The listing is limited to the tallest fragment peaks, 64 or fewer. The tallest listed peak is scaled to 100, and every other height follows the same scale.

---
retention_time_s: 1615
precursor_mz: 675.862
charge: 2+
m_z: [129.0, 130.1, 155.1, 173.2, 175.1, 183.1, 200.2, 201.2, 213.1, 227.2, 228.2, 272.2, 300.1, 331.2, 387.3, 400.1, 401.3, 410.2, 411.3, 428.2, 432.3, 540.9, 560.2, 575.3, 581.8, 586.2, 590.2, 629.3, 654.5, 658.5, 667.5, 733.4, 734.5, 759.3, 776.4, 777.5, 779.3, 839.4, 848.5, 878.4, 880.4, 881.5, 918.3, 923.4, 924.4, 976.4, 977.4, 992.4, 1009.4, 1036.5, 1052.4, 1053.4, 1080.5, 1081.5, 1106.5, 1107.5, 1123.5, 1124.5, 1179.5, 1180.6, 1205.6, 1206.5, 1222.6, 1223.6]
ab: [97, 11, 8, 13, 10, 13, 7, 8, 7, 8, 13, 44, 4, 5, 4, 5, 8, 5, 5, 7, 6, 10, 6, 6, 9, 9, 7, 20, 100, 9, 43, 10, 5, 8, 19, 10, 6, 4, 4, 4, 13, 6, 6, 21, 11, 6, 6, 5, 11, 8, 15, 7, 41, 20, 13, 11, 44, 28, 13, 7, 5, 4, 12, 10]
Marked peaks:
- 175.1: y1
- 272.2: y2
- 401.3: y3
- 629.3: y5
- 776.4: y6
- 923.4: y7
- 1052.4: y8
- 1123.5: y9
- 1222.6: y10
- 228.2: b2
- 428.2: b4
- 575.3: b5
- 779.3: b7
- 759.3: y6-NH3
- 1106.5: y9-NH3
- 1205.6: y10-NH3
- 410.2: b4-H2O
- 200.2: a2
- 400.1: a4
- 777.5: y6 iso1
- 924.4: y7 iso1
- 1053.4: y8 iso1
- 1107.5: y9-NH3 iso1
- 1124.5: y9 iso1
- 1206.5: y10-NH3 iso1
- 1223.6: y10 iso1
Rank 1: KVAEFFGK(+43.01)EPR, 0.90
Mods: carbamylation on K8 | Chemical formula: C62H95N17O17 | Share of listed intensity explained: 39% | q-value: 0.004 | Precursor neutral mass: 1349.709 Da | Order not shown by the fragments: none

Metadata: Proteolysis was carried out with trypsin. Instrument = Orbitrap Fusion; fragmentation = HCD. The fragment scans are low resolution (about ±0.5 m/z).